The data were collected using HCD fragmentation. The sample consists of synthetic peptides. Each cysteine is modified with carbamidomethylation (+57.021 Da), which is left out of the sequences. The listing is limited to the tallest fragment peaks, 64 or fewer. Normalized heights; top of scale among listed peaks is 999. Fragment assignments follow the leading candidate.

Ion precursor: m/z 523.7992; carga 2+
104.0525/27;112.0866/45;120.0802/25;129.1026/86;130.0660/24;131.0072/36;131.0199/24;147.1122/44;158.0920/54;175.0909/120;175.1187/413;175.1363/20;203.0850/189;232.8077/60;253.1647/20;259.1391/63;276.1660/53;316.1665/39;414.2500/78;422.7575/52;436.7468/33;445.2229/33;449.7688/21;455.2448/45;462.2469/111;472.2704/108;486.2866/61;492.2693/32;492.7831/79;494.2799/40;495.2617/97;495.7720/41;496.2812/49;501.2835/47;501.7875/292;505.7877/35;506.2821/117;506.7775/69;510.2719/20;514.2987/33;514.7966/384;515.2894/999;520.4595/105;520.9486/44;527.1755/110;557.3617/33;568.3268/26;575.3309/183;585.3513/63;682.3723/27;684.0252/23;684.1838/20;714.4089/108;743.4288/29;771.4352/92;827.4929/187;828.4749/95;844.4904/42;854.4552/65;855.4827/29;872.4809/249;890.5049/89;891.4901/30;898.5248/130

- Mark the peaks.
  515.2894: prec-NH3^2, 175.1187: y1, 514.7966: prec-H2O^2, 872.4809: b7, 203.0850: b2, 827.4929: y6-NH3, 575.3309: y4, 898.5248: y7-NH3, 175.0909: a2, 462.2469: y3, 472.2704: b4, 714.4089: y5-NH3, 771.4352: b6, 414.2500: y6-NH3^2, 585.3513: b5, 259.1391: y2-NH3, 158.0920: y1-NH3, 276.1660: y2, 422.7575: y6^2, 455.2448: b4-NH3, 112.0866: R-NH3 immonium, 844.4904: a7, 316.1665: b3, 557.3617: a5, 436.7468: b7^2, 445.2229: y3-NH3, 104.0525: M immonium, 568.3268: b5-NH3, 449.7688: y7-NH3^2

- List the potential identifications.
  MALRIWTR
Confidence: near certain, 99%

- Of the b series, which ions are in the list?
  b2, b3, b4, b5, b6 and b7.